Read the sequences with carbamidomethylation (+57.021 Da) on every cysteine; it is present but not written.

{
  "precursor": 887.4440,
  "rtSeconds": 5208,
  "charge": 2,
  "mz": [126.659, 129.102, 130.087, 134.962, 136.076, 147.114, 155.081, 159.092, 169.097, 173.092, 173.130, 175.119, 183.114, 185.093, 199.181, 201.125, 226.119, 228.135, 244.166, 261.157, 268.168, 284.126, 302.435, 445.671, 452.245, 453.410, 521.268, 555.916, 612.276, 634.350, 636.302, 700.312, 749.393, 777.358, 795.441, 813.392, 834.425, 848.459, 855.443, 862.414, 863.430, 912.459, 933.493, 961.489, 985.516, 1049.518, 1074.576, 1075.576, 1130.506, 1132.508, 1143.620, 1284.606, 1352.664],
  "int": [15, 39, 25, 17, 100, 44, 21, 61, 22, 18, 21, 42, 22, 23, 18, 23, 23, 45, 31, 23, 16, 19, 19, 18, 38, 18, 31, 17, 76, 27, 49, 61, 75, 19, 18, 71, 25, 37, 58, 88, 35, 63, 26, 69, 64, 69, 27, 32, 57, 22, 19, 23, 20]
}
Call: [Gln->pyro-Glu]-QLLNCLHVITM[Oxidation]YNR
Reliability: almost certain
Error: +1.8 ppm; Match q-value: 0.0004; Source protein: Glycogen phosphorylase, liver form (PYGL, P06737); Taxon: Homo sapiens; Measured neutral mass: 1772.873 Da; Order taken from the database: Q1-N4, T10-N13
Marked peaks: 136.076 -> Imm-Y | 175.119 -> y1 | 452.245 -> b4 | 612.276 -> b5 | 700.312 -> y5 | 749.393 -> y6-CH4SO | 813.392 -> y6 | 834.425 -> a7 | 848.459 -> y7-CH4SO | 855.443 -> precursor-CH4SO²⁺ | 862.414 -> b7 | 912.459 -> y7 | 933.493 -> a8 | 961.489 -> b8 | 985.516 -> y8-CH4SO | 1049.518 -> y8 | 1074.576 -> b9 | 1075.576 -> b9 13C

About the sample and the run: The sample comes from Homo sapiens. The sample: material: wound fluid; clinical group: fingertip amputation wound; treatment: silicone finger cap. For digestion, trypsin was used. Analysis was carried out on Q Exactive HF.